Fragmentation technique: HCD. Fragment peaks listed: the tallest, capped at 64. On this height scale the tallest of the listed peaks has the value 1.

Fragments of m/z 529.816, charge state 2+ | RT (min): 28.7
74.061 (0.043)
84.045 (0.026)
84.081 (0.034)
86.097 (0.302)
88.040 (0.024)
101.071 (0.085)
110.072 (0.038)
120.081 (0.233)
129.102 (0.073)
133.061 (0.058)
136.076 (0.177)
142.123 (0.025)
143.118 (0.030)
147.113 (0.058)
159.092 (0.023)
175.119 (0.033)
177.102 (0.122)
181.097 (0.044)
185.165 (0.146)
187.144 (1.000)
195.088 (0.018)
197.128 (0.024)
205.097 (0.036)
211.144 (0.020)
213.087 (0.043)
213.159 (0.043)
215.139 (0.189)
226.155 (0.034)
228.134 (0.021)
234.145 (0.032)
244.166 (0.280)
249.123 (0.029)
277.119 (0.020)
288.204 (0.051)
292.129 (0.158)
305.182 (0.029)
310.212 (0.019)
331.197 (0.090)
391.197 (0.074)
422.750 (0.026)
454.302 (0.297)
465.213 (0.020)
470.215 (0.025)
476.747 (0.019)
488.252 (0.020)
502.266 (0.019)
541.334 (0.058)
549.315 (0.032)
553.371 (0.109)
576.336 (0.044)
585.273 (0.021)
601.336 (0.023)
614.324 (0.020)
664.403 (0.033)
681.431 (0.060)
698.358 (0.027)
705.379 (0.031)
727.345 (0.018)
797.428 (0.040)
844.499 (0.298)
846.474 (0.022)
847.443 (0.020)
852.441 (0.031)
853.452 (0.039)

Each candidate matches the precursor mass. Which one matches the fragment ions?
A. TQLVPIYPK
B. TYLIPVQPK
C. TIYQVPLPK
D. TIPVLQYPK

C = TIYQVPLPK. The matched b and y ions number 2 for A, 3 for B, 8 for C and 5 for D.

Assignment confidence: 0.99
Annotation: 74.061: a1; 84.045: Q-NH3 immonium; 84.081: K-NH3 immonium; 86.097: L/I immonium; 101.071: Q immonium; 129.102: y1-H2O; 136.076: Y immonium; 147.113: y1; 187.144: a2; 197.128: b2-H2O; 211.144: int PL; 215.139: b2; 226.155: y2-H2O; 228.134: int QV; 244.166: y2; 292.129: int YQ; 310.212: int VPL; 391.197: int YQV; 422.750: y7++; 454.302: y4; 488.252: b4-H2O; 553.371: y5; 664.403: y6-NH3; 681.431: y6; 844.499: y7